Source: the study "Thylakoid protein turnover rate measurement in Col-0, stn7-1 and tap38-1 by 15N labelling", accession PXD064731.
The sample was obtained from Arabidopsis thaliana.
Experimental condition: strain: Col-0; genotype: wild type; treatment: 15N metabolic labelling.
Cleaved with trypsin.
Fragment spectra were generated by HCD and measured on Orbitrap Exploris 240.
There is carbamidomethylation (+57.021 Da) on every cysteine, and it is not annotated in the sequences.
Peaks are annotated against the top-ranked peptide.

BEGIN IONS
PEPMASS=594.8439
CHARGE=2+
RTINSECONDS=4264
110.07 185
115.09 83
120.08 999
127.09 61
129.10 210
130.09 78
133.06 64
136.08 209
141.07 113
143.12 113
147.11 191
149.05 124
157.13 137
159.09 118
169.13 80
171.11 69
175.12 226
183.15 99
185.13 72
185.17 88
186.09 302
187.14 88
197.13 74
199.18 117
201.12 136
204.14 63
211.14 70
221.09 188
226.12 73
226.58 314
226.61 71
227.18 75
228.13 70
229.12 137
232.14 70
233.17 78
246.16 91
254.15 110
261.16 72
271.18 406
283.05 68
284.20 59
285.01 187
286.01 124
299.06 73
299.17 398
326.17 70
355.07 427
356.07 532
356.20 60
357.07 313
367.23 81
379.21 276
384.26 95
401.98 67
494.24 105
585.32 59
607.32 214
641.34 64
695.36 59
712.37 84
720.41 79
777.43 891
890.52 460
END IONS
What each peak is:
175.12,y(1)+
232.14,y(2)+
379.21,y(3)+
494.24,y(4)+
607.32,y(5)+
720.41,y(6)+
777.43,y(7)+
890.52,y(8)+
186.09,b(3)+
299.17,b(4)+
271.18,a(4)+
284.20,int(ILG)
120.08,imm F
Ranked matches:
- GGAILGILDFGR 0.99
PTMs: none
Calculated monoisotopic mass: 1187.6663 Da
Precursor error: +5.9 ppm
Share of listed intensity explained: 42%
Precursor neutral mass: 1187.673 Da
Order not shown by the fragments: G1-A3